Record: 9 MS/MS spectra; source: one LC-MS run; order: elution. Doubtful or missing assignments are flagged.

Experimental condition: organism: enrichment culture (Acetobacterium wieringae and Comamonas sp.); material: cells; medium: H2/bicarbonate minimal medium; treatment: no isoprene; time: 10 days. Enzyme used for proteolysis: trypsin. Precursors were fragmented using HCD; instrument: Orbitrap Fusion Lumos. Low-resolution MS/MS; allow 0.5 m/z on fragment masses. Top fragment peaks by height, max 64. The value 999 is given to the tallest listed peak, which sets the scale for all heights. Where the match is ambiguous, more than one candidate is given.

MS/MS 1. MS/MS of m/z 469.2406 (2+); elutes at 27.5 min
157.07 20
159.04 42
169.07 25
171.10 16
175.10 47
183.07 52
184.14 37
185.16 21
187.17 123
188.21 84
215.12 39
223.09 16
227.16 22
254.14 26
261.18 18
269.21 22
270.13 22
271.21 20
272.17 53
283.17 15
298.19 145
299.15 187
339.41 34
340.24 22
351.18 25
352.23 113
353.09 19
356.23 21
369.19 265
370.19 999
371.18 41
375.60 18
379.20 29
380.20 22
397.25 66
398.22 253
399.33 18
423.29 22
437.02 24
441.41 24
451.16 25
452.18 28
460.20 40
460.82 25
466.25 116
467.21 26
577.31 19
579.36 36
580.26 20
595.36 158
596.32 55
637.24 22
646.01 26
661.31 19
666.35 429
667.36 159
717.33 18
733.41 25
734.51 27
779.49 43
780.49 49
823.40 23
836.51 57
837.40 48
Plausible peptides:
  TGIAESGFR - 99%
Calculated mass: 936.4665 Da
Intensity explained: 31%
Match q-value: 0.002
Peak assignments: 159.04 b2, 175.10 y1, 254.14 b3-H2O, 272.17 b3, 298.19 y5 2+, 379.20 y3, 466.25 y4, 467.21 y4 iso1, 577.31 y5-H2O, 595.36 y5, 596.32 y5 iso1, 666.35 y6, 667.36 y6 iso1, 779.49 y7, 836.51 y8

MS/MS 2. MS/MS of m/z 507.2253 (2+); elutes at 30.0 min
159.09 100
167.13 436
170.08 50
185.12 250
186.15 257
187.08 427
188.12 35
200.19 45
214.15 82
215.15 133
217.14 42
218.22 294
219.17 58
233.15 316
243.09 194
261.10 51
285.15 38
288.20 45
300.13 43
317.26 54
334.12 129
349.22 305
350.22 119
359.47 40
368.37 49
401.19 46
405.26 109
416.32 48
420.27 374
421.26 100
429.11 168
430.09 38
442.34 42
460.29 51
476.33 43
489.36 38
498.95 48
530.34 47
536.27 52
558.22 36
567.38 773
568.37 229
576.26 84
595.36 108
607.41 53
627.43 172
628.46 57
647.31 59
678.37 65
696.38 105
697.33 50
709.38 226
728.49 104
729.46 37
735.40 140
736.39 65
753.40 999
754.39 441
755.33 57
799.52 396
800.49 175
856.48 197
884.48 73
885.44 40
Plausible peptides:
  EMGEFAMAK - 99%
Calculated mass: 1012.4358 Da
Intensity explained: 52%
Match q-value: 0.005
Peak assignments: 200.19 y2-H2O, 218.22 y2, 233.15 a2, 243.09 b2-H2O, 261.10 b2, 300.13 b3-H2O, 349.22 y3, 420.27 y4, 421.26 y4 iso1, 429.11 b4-H2O, 430.09 b4-H2O iso1, 567.38 y5, 568.37 y5 iso1, 576.26 b5-H2O, 647.31 b6-H2O, 678.37 y6-H2O, 696.38 y6, 697.33 y6 iso1, 735.40 y7-H2O, 753.40 y7, 754.39 y7 iso1, 884.48 y8, 885.44 y8 iso1

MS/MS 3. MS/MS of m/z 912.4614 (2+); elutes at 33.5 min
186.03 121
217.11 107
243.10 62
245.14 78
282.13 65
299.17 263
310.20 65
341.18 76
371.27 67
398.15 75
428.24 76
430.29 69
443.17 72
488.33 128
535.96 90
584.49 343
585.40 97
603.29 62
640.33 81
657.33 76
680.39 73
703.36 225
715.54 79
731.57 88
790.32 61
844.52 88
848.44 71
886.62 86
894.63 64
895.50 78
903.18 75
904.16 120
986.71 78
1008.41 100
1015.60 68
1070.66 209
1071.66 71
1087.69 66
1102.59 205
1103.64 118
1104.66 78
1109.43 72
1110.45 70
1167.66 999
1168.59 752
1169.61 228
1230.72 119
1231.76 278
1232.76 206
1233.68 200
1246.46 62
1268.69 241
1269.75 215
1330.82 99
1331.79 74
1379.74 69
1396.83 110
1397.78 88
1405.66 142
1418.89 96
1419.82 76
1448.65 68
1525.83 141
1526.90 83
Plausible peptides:
  NALEQTPPELGADIAER - 99%
Calculated mass: 1822.9061 Da
Intensity explained: 51%
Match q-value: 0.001
Peak assignments: 186.03 b2, 282.13 b3-NH3, 299.17 b3, 428.24 b4, 488.33 y4, 535.96 y10 2+, 584.49 y11 2+, 603.29 y5, 640.33 b6-NH3, 731.57 y7, 844.52 y8, 1070.66 y10, 1071.66 y10 iso1, 1167.66 y11, 1168.59 y11 iso1, 1268.69 y12, 1269.75 y12 iso1, 1379.74 y13-NH3, 1396.83 y13, 1397.78 y13 iso1, 1525.83 y14, 1526.90 y14 iso1

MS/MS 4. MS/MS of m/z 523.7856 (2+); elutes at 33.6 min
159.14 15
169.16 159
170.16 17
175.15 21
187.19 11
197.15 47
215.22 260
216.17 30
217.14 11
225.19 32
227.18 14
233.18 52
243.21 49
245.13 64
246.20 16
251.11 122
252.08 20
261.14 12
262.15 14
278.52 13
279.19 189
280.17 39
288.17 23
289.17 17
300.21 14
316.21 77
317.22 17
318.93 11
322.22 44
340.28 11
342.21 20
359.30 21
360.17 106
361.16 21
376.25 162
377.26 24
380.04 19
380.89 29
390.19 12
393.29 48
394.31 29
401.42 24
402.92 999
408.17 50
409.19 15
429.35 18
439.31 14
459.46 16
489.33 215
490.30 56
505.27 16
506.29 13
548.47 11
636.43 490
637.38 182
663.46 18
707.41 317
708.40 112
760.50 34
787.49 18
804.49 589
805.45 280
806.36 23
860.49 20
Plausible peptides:
  ELPAFISNR - 99%
Calculated mass: 1045.5556 Da
Intensity explained: 73%
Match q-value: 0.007
Peak assignments: 175.15 y1, 215.22 a2, 225.19 b2-H2O, 243.21 b2, 245.13 y4 2+, 322.22 b3-H2O, 359.30 y3-NH3, 376.25 y3, 377.26 y3 iso1, 393.29 b4-H2O, 402.92 y7 2+, 489.33 y4, 490.30 y4 iso1, 636.43 y5, 637.38 y5 iso1, 707.41 y6, 708.40 y6 iso1, 804.49 y7, 805.45 y7 iso1

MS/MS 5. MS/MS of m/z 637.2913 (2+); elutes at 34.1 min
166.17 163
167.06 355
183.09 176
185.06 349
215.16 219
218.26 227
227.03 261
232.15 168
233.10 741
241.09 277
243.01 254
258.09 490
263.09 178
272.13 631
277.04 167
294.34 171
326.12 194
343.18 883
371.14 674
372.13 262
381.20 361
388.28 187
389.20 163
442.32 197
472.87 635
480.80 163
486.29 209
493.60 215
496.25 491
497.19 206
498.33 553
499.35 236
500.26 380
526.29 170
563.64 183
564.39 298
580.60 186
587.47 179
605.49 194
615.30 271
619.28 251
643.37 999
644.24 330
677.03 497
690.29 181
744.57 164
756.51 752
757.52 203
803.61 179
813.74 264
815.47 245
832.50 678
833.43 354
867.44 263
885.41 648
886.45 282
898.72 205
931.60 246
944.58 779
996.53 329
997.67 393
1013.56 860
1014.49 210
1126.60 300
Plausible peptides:
  EMQEIFDYAK - 99%
Calculated mass: 1272.5696 Da
Intensity explained: 36%
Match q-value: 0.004
Peak assignments: 218.26 y2, 233.10 a2, 371.14 b3-H2O, 381.20 y3, 389.20 b3, 496.25 y4, 497.19 y4 iso1, 500.26 b4-H2O, 643.37 y5, 644.24 y5 iso1, 756.51 y6, 757.52 y6 iso1, 867.44 y7-H2O, 885.41 y7, 886.45 y7 iso1, 1013.56 y8, 1014.49 y8 iso1

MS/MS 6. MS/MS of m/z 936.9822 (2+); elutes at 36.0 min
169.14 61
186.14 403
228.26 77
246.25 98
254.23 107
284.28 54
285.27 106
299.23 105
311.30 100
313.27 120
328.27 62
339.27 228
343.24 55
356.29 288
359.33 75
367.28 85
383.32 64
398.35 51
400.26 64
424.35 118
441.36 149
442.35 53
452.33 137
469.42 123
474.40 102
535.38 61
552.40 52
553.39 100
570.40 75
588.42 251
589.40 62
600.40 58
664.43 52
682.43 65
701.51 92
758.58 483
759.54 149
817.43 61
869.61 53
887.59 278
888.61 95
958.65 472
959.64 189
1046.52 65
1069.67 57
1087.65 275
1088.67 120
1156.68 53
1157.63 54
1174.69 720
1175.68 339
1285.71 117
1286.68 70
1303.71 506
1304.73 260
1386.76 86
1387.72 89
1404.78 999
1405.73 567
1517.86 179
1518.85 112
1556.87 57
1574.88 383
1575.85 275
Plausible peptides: no peptide assigned

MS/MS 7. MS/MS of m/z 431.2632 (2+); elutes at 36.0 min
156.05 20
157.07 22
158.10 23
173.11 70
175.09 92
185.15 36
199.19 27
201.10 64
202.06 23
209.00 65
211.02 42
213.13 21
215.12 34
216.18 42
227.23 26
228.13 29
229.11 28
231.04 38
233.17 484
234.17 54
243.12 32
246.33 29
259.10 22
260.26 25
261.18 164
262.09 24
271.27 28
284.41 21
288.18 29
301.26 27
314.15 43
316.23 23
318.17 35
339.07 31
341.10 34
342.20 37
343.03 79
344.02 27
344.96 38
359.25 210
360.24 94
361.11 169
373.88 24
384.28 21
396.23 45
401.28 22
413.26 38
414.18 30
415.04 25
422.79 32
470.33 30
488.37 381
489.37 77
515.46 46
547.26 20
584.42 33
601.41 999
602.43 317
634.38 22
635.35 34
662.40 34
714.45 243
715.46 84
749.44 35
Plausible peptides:
  M[Oxidation]LVELLK - 40%
  LFVALGGGK - 30%
More than one peptide fits the precursor and some of the fragments.
Peak assignments, taking the likeliest candidate: 233.17 a2, 243.12 b2-H2O, 260.26 y2, 261.18 b2, 342.20 b3-H2O, 360.24 b3, 601.41 y5, 714.45 y6, 715.46 b6

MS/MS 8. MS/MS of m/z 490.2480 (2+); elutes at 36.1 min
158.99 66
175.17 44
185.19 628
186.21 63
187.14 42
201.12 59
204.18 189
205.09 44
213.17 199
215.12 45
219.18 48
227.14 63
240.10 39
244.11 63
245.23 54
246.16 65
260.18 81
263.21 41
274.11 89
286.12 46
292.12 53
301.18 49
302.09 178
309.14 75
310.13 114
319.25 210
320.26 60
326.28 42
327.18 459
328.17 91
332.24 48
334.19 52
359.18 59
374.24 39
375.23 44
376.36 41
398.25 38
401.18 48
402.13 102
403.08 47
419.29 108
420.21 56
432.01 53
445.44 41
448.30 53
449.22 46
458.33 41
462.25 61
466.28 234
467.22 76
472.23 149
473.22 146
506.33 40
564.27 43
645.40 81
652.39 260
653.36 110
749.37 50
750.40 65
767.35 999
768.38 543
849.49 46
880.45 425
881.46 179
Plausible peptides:
  VLDWFDGK - 95%
Calculated mass: 978.4811 Da
Intensity explained: 59%
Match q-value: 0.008
Peak assignments: 185.19 a2, 204.18 y2, 213.17 b2, 301.18 y3-H2O, 302.09 y3-NH3, 310.13 b3-H2O, 319.25 y3, 448.30 y4-H2O, 466.28 y4, 467.22 y4 iso1, 652.39 y5, 653.36 y5 iso1, 749.37 y6-H2O, 750.40 y6-NH3, 767.35 y6, 768.38 y6 iso1, 880.45 y7, 881.46 y7 iso1

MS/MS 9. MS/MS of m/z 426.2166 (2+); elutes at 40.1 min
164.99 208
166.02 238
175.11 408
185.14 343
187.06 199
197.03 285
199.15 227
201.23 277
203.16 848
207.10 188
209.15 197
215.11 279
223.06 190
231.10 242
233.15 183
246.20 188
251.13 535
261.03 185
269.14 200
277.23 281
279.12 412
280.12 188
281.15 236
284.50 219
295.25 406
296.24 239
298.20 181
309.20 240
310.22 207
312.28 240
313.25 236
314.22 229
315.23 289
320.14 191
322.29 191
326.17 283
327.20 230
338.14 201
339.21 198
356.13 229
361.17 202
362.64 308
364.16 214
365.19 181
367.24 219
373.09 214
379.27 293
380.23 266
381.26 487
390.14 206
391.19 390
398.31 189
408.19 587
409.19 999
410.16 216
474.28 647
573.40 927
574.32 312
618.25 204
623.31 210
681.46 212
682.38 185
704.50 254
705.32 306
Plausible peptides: unknown